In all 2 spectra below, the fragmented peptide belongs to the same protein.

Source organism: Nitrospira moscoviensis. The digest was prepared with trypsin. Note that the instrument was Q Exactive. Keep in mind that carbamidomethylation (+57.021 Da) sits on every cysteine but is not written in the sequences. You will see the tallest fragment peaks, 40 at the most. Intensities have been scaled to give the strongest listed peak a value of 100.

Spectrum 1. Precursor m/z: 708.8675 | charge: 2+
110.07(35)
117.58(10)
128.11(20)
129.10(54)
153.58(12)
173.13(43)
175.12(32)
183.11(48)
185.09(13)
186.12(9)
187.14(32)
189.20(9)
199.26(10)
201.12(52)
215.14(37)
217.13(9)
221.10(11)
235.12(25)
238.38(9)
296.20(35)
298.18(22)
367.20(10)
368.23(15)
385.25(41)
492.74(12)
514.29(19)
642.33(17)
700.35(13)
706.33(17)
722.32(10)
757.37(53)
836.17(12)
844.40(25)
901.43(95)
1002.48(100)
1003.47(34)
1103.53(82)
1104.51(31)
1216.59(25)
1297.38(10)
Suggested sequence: VTLTTGSGGEEPLR
Match probability: 99%
Ions assigned:
* 1002.48 = y10
* 901.43 = y9
* 1103.53 = y11
* 757.37 = y7
* 201.12 = b2
* 183.11 = b2-H2O
* 173.13 = a2
* 385.25 = y3
* 215.14 = int. TL
* 296.20 = b3-H2O
* 175.12 = y1
* 187.14 = int. TL-CO
* 844.40 = y8
* 1216.59 = y12
* 514.29 = y4
* 642.33 = b7-H2O
* 368.23 = y3-NH3
* 700.35 = y6
* 492.74 = y10-H2O 2+

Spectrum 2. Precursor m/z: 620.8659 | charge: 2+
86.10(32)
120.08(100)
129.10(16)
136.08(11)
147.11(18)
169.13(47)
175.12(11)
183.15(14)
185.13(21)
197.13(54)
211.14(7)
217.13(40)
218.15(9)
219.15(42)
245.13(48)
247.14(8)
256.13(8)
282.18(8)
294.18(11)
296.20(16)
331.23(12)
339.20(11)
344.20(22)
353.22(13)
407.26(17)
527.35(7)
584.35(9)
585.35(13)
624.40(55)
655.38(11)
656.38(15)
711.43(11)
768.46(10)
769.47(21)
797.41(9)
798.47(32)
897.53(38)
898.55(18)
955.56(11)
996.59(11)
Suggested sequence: FPVVSSPPVLAK
Match probability: 99%
Ions assigned:
* 120.08 = Imm-F
* 624.40 = y6
* 197.13 = int. PV
* 245.13 = b2
* 169.13 = int. PV-CO
* 217.13 = a2
* 897.53 = y9
* 798.47 = y8
* 86.10 = Imm-L/I
* 344.20 = b3
* 185.13 = int. LA
* 147.11 = y1
* 407.26 = int. PPVL
* 296.20 = int. PVV
* 129.10 = y1-H2O
* 331.23 = y3
* 294.18 = int. PPV
* 711.43 = y7
* 218.15 = y2
* 527.35 = y5

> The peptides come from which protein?
Isoleucine--tRNA ligase (ileS, A0A0K2G8W7).

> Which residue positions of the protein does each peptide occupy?
FPVVSSPPVLAK (213-224), VTLTTGSGGEEPLR (885-898).

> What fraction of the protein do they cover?
Together they cover 26 out of 937 residues (3%).